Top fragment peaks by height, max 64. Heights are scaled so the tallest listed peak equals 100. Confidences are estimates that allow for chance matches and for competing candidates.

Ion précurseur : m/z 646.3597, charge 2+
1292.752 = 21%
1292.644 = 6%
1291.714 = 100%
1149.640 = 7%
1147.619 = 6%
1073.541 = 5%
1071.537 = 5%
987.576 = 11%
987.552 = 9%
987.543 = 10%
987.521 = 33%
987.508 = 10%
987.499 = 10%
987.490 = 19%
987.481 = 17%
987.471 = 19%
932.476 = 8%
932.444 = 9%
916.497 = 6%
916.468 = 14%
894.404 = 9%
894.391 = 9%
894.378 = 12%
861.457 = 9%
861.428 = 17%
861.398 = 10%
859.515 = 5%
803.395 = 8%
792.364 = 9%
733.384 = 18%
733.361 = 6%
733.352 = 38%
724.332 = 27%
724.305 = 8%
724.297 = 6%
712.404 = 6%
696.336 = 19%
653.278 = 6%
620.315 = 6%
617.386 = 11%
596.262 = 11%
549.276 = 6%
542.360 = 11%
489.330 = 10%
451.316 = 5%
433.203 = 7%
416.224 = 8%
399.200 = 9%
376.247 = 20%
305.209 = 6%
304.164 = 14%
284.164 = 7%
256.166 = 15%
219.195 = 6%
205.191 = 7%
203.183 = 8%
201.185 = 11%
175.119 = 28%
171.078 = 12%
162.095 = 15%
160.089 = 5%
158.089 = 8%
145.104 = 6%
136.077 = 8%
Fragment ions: 175.119 -> y1+, 304.164 -> y2+, 305.209 -> whole tag, 376.247 -> b1+, 433.203 -> y3+, 489.330 -> b2+, 617.386 -> b3+, 803.395 -> y6+, 859.515 -> b5+, 916.468 -> y7+, 1291.714 -> p+
Possible peptides:
1. (+304.21)-ALQLEEER (90%)
Theoretical neutral mass: 1290.7086 Da | Precursor error: -2.9 ppm | Explained intensity: 28% | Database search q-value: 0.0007 | Taxon: Felis catus | Order taken from the database: L4-E5

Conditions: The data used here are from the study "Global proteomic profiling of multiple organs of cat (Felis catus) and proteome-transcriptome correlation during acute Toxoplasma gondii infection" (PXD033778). The specimen is from Felis catus. Sample details: time: 7 days post-infection. Protease for the digest: trypsin. Recorded on TripleTOF 5600.